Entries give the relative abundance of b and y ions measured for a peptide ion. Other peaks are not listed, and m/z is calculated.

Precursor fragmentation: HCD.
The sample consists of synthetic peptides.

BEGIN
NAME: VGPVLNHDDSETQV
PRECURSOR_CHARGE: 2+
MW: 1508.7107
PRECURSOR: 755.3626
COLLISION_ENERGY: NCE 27
#m/z (Th)|Int.|annotation
118.09|58|y1
157.10|96|b2
246.14|775|y2
254.15|193|b3
347.19|493|y3
353.22|208|b4
466.30|185|b5
474.23|21|b9²⁺
476.24|21|y4
517.75|72|b10²⁺
580.35|45|b6
582.27|648|b11²⁺
632.79|828|b12²⁺
677.32|188|y12²⁺
696.82|853|b13²⁺
705.83|99|y13²⁺
717.40|132|b7
793.32|33|y7
832.43|113|b8
930.38|77|y8
947.46|276|b9
1034.49|233|b10
1044.42|154|y9
1157.51|126|y10
1163.53|1000|b11
1256.58|31|y11
1264.58|789|b12
1353.63|31|y12
1392.64|59|b13
1410.65|28|y13
END

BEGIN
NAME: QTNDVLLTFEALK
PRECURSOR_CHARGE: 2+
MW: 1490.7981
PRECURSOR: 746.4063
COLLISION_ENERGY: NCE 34
#m/z (Th)|Int.|annotation
147.11|266|y1
230.11|176|b2
260.20|258|y2
331.23|334|y3
344.16|21|b3
459.18|120|b4
460.28|209|y4
558.25|33|b5
607.34|336|y5
708.39|738|y6
821.48|767|y7
934.56|1000|y8
1033.63|235|y9
1148.66|148|y10
1262.70|238|y11
1363.75|68|y12
END

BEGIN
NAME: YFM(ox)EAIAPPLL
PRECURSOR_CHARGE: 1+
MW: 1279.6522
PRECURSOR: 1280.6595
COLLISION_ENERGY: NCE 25
#m/z (Th)|Int.|annotation
245.19|2|y2
342.24|25|y3
439.29|1000|y4
458.17|13|b3
510.33|86|y5
587.22|20|b4
623.41|6|y6
658.25|104|b5
694.45|3|y7
771.34|96|b6
842.38|172|b7
939.43|26|b8
1036.48|4|b9
1149.56|19|b10
END